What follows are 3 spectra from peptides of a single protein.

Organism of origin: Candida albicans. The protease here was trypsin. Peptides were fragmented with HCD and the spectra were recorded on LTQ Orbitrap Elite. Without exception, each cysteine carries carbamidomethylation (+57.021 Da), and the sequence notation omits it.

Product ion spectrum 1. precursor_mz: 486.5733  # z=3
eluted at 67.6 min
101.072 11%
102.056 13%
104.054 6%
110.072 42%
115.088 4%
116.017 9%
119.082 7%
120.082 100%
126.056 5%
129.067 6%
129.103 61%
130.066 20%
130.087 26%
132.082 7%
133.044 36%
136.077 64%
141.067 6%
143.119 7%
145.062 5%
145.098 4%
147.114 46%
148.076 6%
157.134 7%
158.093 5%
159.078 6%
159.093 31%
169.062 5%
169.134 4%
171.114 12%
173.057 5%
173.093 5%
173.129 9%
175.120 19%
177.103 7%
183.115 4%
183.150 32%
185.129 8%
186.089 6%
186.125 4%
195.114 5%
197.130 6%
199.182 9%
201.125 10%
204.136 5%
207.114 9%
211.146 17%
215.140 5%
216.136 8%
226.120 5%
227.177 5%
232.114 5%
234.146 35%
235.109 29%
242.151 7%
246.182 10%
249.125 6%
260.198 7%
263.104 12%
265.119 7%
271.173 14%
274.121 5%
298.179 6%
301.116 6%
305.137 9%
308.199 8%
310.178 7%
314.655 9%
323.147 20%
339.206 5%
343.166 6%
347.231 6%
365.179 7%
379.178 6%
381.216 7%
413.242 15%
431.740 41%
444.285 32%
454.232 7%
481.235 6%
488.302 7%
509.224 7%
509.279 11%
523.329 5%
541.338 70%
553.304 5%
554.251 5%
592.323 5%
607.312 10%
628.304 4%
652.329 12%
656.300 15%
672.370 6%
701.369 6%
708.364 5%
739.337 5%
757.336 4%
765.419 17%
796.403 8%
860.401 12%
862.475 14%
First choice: GQHWFTCPPISK - very strong
Ion assignments: imm. Q = 101.072 | imm. H = 110.072 | imm. F = 120.082 | y1-H2O = 129.103 | y1-NH3 = 130.087 | imm. C(cam) = 133.044 | y1 = 147.114 | a2 = 158.093 | imm. W = 159.093 | b2-NH3 = 169.062 | b2 = 186.089 | y2-H2O = 216.136 | y2 = 234.146 | y5²⁺ = 271.173 | int PIS = 298.179 | b3-H2O = 305.137 | int PPI = 308.199 | b3 = 323.147 | y3 = 347.231 | b6²⁺ = 379.178 | y4 = 444.285 | a4 = 481.235 | b4 = 509.224 | y5-H2O = 523.329 | y5 = 541.338 | y10-NH3²⁺ = 628.304 | b5 = 656.300 | y6 = 701.369 | b6-H2O = 739.337

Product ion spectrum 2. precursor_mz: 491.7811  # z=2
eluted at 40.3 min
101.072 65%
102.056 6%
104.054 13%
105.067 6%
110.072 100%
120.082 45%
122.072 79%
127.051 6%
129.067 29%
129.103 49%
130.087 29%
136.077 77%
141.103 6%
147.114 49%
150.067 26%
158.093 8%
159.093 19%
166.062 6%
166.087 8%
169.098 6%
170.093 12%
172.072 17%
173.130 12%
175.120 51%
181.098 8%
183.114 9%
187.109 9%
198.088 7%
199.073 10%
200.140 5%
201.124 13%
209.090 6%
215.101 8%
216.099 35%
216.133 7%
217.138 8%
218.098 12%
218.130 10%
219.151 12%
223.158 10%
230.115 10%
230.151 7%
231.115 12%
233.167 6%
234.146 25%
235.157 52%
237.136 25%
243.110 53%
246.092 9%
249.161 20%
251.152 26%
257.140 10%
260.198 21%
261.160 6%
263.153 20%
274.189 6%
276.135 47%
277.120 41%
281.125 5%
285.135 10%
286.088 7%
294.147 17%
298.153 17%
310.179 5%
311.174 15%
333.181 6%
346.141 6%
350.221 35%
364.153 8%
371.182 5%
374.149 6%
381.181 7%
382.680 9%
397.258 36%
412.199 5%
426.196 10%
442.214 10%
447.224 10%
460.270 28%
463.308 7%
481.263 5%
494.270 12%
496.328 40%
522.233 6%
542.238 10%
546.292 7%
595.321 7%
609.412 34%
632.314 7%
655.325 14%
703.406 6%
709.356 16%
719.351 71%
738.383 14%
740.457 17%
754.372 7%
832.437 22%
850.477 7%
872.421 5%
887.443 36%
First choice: AGNMIVHLK - very strong
Ion assignments: a2 = 101.072 | imm. M = 104.054 | imm. H = 110.072 | b2 = 129.067 | y1-H2O = 129.103 | y1-NH3 = 130.087 | y1 = 147.114 | b3 = 243.110 | y2 = 260.198 | int IVH = 350.221 | b4 = 374.149 | y3 = 397.258 | int IVHL = 463.308 | int MIVH = 481.263 | y4 = 496.328 | y5 = 609.412 | y6 = 740.457

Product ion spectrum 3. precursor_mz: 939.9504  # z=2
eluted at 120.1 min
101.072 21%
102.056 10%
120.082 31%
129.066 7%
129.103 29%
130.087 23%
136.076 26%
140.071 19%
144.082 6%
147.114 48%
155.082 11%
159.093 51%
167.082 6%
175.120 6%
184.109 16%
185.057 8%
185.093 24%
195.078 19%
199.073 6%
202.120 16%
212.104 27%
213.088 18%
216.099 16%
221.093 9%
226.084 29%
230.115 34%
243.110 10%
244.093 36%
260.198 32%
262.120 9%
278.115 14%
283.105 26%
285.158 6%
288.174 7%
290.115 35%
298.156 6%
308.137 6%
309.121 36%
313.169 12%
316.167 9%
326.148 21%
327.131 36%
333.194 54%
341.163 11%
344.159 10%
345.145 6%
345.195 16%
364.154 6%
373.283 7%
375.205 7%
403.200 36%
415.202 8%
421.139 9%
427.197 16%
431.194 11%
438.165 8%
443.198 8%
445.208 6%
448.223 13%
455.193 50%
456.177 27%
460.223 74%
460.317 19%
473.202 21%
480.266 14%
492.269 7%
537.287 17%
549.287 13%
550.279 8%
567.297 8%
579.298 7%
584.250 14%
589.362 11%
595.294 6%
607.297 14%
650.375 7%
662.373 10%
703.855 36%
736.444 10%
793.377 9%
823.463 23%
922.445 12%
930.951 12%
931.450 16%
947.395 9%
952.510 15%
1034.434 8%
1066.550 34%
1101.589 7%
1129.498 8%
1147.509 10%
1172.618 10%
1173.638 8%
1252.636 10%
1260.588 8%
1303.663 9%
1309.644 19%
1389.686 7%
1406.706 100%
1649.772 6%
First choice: QTNEPGWNESFESLIK - very strong
Ion assignments: a1 = 101.072 | imm. E = 102.056 | imm. F = 120.082 | y1-H2O = 129.103 | y1-NH3 = 130.087 | y1 = 147.114 | int PG = 155.082 | imm. W = 159.093 | a2 = 202.120 | b2-H2O = 212.104 | b2-NH3 = 213.088 | int TN = 216.099 | int NE-H2O = 226.084 | b2 = 230.115 | int NE = 244.093 | y2 = 260.198 | a3 = 316.167 | b3-H2O = 326.148 | b3-NH3 = 327.131 | int PGW = 341.163 | b3 = 344.159 | int TNE = 345.145 | int ESF = 364.154 | y3 = 373.283 | a4 = 445.208 | b4-H2O = 455.193 | b4-NH3 = 456.177 | y4 = 460.317 | b4 = 473.202 | int PGWNE = 584.250 | y5 = 589.362 | y12²⁺ = 703.855 | y7 = 823.463 | p-H2O²⁺ = 930.951 | p-H2O²⁺ 13C = 931.450 | y8 = 952.510 | y9 = 1066.550 | y10 = 1252.636 | y11 = 1309.644 | y12-NH3 = 1389.686 | y12 = 1406.706

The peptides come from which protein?
Uncharacterized protein (TCB3, A0A1D8PCX0).

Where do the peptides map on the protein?
QTNEPGWNESFESLIK (588-603), GQHWFTCPPISK (640-651), AGNMIVHLK (887-895).

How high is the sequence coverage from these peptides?
3% of the sequence (37 out of 1417 residues).